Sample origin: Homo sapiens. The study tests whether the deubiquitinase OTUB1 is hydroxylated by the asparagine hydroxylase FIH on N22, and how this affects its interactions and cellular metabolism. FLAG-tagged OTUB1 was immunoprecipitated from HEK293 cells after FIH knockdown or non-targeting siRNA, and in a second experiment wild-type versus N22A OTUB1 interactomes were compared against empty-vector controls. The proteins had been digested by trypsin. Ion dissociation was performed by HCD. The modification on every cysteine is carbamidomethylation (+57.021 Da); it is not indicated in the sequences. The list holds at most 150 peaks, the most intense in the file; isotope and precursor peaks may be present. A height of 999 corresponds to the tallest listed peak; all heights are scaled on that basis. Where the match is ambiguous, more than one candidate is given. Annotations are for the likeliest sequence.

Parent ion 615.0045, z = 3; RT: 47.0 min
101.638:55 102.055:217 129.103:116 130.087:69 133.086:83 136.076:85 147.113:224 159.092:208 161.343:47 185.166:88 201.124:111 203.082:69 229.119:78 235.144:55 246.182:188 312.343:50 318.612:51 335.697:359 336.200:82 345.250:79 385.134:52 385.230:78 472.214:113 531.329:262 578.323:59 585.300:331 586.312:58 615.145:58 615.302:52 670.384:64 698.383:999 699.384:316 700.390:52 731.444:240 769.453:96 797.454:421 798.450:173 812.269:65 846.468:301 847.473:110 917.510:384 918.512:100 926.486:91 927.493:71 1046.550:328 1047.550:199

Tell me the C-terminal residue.
Residue: lysine (K).

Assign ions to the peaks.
{"147.113": "y1 +K", "246.182": "y2 +V", "345.250": "y3 +V", "531.329": "y4 +W", "731.444": "y6 +SL", "846.468": "y7 +D", "917.510": "y8 +A", "1046.550": "y9 +E", "472.214": "b4", "585.300": "b5 +I", "698.383": "b6 +L", "797.454": "b7 +V", "926.486": "b8 +E", "129.103": "y1-H2O", "130.087": "y1-NH3", "670.384": "a6", "769.453": "a7", "201.124": "int SL", "229.119": "int DI", "102.055": "imm. E", "159.092": "imm. W", "699.384": "b6 13C", "700.390": "b6 13C2", "798.450": "b7 13C", "847.473": "y7 13C", "918.512": "y8 13C", "927.493": "b8 13C", "1047.550": "y9 13C"}

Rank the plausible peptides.
* AERDILVEADSLWVVK (99%)

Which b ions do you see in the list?
b4, b5, b6, b7 and b8.

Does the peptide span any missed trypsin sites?
The count is 1, after R3.